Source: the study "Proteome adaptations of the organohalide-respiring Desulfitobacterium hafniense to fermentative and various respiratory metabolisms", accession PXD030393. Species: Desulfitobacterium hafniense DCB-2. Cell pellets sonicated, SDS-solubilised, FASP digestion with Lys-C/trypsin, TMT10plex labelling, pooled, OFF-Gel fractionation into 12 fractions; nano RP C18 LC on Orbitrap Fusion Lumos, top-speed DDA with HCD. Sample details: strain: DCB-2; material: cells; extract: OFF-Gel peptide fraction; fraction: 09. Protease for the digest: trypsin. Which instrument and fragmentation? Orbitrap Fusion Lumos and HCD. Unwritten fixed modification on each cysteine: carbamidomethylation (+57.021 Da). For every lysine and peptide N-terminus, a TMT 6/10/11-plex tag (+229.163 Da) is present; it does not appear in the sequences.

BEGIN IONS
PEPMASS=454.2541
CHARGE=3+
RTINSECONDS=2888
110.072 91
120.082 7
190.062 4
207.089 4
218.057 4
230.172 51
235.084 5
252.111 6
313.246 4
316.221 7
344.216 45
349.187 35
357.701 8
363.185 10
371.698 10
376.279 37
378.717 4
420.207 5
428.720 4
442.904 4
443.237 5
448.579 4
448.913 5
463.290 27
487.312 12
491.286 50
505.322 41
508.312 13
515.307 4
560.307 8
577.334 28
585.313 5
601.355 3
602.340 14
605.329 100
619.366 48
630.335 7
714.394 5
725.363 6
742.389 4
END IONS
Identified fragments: y1 = 376.279; y2 = 505.322; y3 = 619.366; y4++ = 378.717; b1 = 344.216; b2 = 491.286; b3 = 605.329; b4 = 742.389; b4++ = 371.698; b5++ = 428.720; y2-H2O = 487.312; y3-H2O = 601.355; y3-NH3 = 602.340; b4-NH3 = 725.363; b4-NH3++ = 363.185; b5-NH3++ = 420.207; a1 = 316.221; a2 = 463.290; a3 = 577.334; a4 = 714.394; p-NH3+++ = 448.579; internal NH = 252.111; imm. H = 110.072; imm. F = 120.082; cleaved tag = 230.172; p-NH3+++ isotope = 448.913
Ranking: {"NFNHNEK": 0.99}
PTMs: only the fixed ones
Error: +7.6 ppm
Matched intensity: 85%
Bonds covered: 6 of 6
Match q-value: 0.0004
From protein: Uncharacterized protein (Dhaf_0385, B8G1S9)
Location: 78-84
Species: Desulfitobacterium hafniense
Neutral mass: 1359.740 Da
Stretches of unproven order: none